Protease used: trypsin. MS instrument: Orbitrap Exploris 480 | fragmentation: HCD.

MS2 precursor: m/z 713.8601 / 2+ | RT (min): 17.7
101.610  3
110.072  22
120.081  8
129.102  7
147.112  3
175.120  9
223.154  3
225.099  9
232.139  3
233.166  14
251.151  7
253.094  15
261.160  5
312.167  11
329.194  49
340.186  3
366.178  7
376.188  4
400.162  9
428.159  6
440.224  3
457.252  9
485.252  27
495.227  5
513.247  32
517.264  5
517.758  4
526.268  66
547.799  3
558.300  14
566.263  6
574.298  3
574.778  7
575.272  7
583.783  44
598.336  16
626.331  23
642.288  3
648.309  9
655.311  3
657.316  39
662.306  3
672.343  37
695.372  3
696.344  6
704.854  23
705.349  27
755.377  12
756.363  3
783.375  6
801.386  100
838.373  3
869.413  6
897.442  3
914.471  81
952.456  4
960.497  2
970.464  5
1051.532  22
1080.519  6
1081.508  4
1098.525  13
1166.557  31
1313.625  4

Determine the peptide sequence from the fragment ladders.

The uncharged mass of the precursor at m/z 713.8601 (2+) is 1425.706 Da.

From a start of water plus a proton (19.018), the y ions read from the C-terminal end:
y1 175.120: +156.102 = R
y2 232.139: +57.019 = G
y3 329.194: +97.055 = P
y4 457.252: +128.058 = Q
y5 558.300: +101.048 = T
y6 672.343: +114.043 = N
y7 801.386: +129.043 = E
y8 914.471: +113.085 = L/I
y9 1051.532: +137.061 = H
y10 1166.557: +115.025 = D
y11 1313.625: +147.068 = F
Beyond the last y ion, up to the whole peptide (MH+): 113.09 = L/I

b fragments, read from the N-terminus, starting with one proton (1.007):
b2 261.160: +260.153 = a gap that fits F + L/I (order open)
b3 376.188: +115.028 = D
b4 513.247: +137.059 = H
b5 626.331: +113.084 = L/I
b6 755.377: +129.046 = E
b7 869.413: +114.036 = N
b8 970.464: +101.051 = T
b9 1098.525: +128.061 = Q
Gap between the last b ion and the whole peptide (MH+, less water): 310.18 = a stretch of undetermined residues

The match is IFDHLENTQPGR (calculated mass 1425.700 Da). The ladders do not distinguish L from I.

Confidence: 0.99
Fragment matches: 110.072 is H immonium; 120.081 is F immonium; 175.120 is y1; 223.154 is int(HL-CO); 225.099 is int(DH-CO); 232.139 is y2; 233.166 is a2; 251.151 is int(HL); 253.094 is int(DH); 261.160 is b2; 312.167 is y3-NH3; 329.194 is y3; 366.178 is int(DHL); 376.188 is b3; 400.162 is int(FDH); 440.224 is y4-NH3; 457.252 is y4; 485.252 is a4; 513.247 is b4; 517.264 is y9-H2O²⁺; 517.758 is y9-NH3²⁺; 526.268 is y9²⁺; 558.300 is y5; 574.778 is y10-H2O²⁺; 575.272 is y10-NH3²⁺; 583.783 is y10²⁺; 598.336 is a5; 626.331 is b5; 648.309 is y11-H2O²⁺; 655.311 is y6-NH3; 657.316 is y11²⁺; 672.343 is y6; 704.854 is p-H2O²⁺; 705.349 is p-NH3²⁺; 755.377 is b6; 783.375 is y7-H2O; 801.386 is y7; 869.413 is b7; 897.442 is y8-NH3; 914.471 is y8; 952.456 is b8-H2O; 970.464 is b8; 1051.532 is y9; 1080.519 is b9-H2O; 1098.525 is b9; 1166.557 is y10; 1313.625 is y11